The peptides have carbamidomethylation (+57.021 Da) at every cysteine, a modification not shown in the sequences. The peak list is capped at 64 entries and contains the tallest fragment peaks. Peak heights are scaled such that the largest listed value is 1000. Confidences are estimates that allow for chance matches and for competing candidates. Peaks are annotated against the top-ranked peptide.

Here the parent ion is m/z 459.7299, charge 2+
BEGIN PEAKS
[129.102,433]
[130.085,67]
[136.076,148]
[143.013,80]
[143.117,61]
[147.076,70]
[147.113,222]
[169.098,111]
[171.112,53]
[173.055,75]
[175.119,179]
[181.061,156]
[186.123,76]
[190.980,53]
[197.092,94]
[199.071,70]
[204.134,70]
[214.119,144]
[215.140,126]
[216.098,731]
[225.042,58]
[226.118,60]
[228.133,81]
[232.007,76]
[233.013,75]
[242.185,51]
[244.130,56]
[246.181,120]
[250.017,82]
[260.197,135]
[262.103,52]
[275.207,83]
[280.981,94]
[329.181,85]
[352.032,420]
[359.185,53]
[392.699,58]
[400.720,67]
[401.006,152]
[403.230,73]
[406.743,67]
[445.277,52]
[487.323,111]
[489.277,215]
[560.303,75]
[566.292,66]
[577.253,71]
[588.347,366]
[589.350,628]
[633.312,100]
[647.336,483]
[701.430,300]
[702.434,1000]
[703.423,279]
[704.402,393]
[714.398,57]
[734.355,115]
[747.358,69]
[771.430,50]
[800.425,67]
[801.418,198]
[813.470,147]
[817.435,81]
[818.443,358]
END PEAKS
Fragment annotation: 147.113 -> y1; 260.197 -> y2; 445.277 -> y4; 560.303 -> y5; 647.336 -> y6; 173.055 -> b2; 129.102 -> y1-H2O; 130.085 -> y1-NH3; 242.185 -> y2-H2O; 244.130 -> a3
Leading candidate: DGVSDGQLK
Estimated confidence: good
Modified residues: none
Error: -0.2 ppm
Intensity explained: 16%
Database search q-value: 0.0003
Protein's organism: Mus musculus
Neutral mass: 917.445 Da
Residues the ladder does not order: D1-G2, G6-Q7
Likely co-fragmented peptide: SQIVTNVR (2+), giving 175.119 -> y1; 216.098 -> b2; 329.181 -> b3; 489.277 -> y4; 588.347 -> y5; 701.430 -> y6

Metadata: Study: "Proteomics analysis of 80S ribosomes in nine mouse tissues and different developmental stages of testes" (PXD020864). This sample is of Mus musculus origin. Sample conditions: material: testis; time: 4 weeks postnatal; extract: 80S ribosome (monosome) proteins. The protease here was trypsin. The fragmentation method was HCD, and the measurements were made on Orbitrap Fusion Lumos.